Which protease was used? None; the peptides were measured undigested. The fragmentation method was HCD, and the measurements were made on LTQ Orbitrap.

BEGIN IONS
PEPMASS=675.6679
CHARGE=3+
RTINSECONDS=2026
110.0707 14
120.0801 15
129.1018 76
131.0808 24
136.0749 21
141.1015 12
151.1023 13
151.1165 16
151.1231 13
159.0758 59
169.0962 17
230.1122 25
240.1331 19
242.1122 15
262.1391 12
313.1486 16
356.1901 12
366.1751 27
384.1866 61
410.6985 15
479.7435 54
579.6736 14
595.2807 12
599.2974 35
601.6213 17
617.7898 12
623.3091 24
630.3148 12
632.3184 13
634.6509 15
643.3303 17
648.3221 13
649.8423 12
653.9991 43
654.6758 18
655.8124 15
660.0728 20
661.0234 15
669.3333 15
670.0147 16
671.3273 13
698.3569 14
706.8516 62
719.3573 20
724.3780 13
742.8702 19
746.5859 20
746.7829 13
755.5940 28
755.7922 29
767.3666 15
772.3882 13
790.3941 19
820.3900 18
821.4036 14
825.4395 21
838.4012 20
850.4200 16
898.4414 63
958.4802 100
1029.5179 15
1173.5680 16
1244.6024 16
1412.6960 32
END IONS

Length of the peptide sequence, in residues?
It contains 23 residues.

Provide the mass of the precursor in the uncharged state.
Result 2023.982 Da; calc: (m/z − 1.00728) × 3.

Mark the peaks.
- 131.0808: a2
- 141.1015: internal AP-CO
- 159.0758: b2
- 169.0962: internal AP
- 230.1122: b3
- 240.1331: internal AAP
- 242.1122: internal PGS
- 262.1391: y2
- 313.1486: internal APGS
- 356.1901: a5
- 366.1751: b5-H2O
- 384.1866: b5
- 479.7435: y9²⁺
- 595.2807: b8-H2O
- 599.2974: y20³⁺
- 648.3221: y5
- 706.8516: y15²⁺
- 719.3573: y6
- 772.3882: y7-H2O
- 790.3941: y7
- 821.4036: y18²⁺
- 898.4414: y20²⁺
- 958.4802: y9
- 1029.5179: y10
- 1173.5680: y12
- 1244.6024: y13
- 1412.6960: y15

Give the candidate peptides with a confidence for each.
* SAAPGSAAPAAGSAPAAAEEKKD | 0.99